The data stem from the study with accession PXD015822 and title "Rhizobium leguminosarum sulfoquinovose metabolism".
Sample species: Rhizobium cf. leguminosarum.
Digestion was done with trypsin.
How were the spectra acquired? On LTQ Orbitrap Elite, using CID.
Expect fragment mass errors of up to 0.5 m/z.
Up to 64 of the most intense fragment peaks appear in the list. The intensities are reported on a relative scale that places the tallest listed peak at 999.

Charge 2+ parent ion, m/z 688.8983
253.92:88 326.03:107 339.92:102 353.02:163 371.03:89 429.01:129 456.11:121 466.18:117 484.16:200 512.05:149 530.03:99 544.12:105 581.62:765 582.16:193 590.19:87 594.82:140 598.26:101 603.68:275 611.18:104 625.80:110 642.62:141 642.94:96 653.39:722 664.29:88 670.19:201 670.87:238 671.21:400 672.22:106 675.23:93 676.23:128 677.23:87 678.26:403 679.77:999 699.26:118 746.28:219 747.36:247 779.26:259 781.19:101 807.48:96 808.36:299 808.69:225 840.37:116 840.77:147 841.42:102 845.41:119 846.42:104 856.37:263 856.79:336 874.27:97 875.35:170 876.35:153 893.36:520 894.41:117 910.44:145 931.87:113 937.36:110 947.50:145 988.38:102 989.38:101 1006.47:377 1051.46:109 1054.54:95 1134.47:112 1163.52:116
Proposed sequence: AVTVLNTPAAILHG, high
Modifications: none; Calculated monoisotopic mass: 1375.7823 Da; Precursor error: -0.2 ppm; Bond coverage: 6 of 13
Fragment annotation:
253.92 88 unknown
326.03 107 y3
339.92 102 unknown
353.02 163 b4-18
371.03 89 b4
429.01 129 unknown
456.11 121 a5
466.18 117 b5-18
484.16 200 b5
512.05 149 unknown
530.03 99 unknown
544.12 105 unknown
581.62 765 unknown
582.16 193 unknown
590.19 87 unknown
594.82 140 unknown
598.26 101 b6
603.68 275 unknown
611.18 104 unknown
625.80 110 unknown
642.62 141 unknown
642.94 96 unknown
653.39 722 y13^2+
664.29 88 unknown
670.19 201 unknown
670.87 238 unknown
671.21 400 unknown
672.22 106 unknown
675.23 93 unknown
676.23 128 unknown
677.23 87 unknown
678.26 403 y7
679.77 999 p-18^2+
699.26 118 b7
746.28 219 unknown
747.36 247 unknown
779.26 259 y8
781.19 101 unknown
807.48 96 unknown
808.36 299 unknown
808.69 225 unknown
840.37 116 unknown
840.77 147 unknown
841.42 102 unknown
845.41 119 unknown
846.42 104 unknown
856.37 263 unknown
856.79 336 unknown
874.27 97 unknown
875.35 170 y9-18
876.35 153 unknown
893.36 520 y9
894.41 117 y9 iso1
910.44 145 a10
931.87 113 unknown
937.36 110 unknown
947.50 145 unknown
988.38 102 unknown
989.38 101 unknown
1006.47 377 y10
1051.46 109 b11
1054.54 95 unknown
1134.47 112 unknown
1163.52 116 unknown